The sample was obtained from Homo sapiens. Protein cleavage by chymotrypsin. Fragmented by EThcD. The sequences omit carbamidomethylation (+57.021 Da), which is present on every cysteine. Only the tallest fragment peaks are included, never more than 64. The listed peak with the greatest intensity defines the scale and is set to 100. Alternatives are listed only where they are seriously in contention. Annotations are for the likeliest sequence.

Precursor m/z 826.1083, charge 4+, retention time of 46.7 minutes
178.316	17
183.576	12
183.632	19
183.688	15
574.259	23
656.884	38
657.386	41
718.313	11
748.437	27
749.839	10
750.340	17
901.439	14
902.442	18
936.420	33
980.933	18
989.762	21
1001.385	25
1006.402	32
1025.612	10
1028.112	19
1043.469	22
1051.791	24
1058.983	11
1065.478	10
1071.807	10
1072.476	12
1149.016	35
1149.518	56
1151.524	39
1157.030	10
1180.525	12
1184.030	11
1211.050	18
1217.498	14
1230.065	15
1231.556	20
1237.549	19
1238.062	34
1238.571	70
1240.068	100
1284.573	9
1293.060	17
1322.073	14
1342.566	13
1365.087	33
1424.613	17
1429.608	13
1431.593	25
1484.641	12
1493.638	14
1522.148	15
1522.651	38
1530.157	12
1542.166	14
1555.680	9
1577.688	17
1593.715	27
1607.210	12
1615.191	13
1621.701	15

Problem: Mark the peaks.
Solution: 1157.030 = y(22)²⁺ | 1530.157 = y(30)²⁺ | 1001.385 = z(10) | 1342.566 = z(13) +RGQ | 749.839 = z(14)²⁺ +R | 936.420 = z(17)²⁺ +FPE | 1043.469 = z(19)²⁺ +DV | 1149.016 = z(22)²⁺ +GPG | 1293.060 = z(25)²⁺ +AGC | 1365.087 = z(27)²⁺ +SG | 1429.608 = z(28)²⁺ +E | 1493.638 = z(29)²⁺ +Q | 1522.148 = z(30)²⁺ +G | 574.259 = c(5) | 718.313 = c(7) +SG | 1006.402 = c(10) +AGC | 1217.498 = c(13) +GPG | 1431.593 = c(15) +DV | 980.933 = c(19)²⁺ | 1058.983 = c(20)²⁺ +R | 1151.524 = c(22)²⁺ +GQ | 1237.549 = c(24)²⁺ +DG | 1484.641 = c(29)²⁺ | 1028.112 = c(30)³⁺ +N | 1051.791 = c(31)³⁺ +A | 750.340 = z(14)²⁺+i | 1149.518 = z(22)²⁺+i | 1522.651 = z(30)²⁺+i

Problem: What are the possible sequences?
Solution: NQGQESGAGCGPGDVFPERRGQDGHGDQGNAF (99%)

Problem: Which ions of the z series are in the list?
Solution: z10, z13, z14, z17, z19, z22, z25, z27, z28, z29 and z30.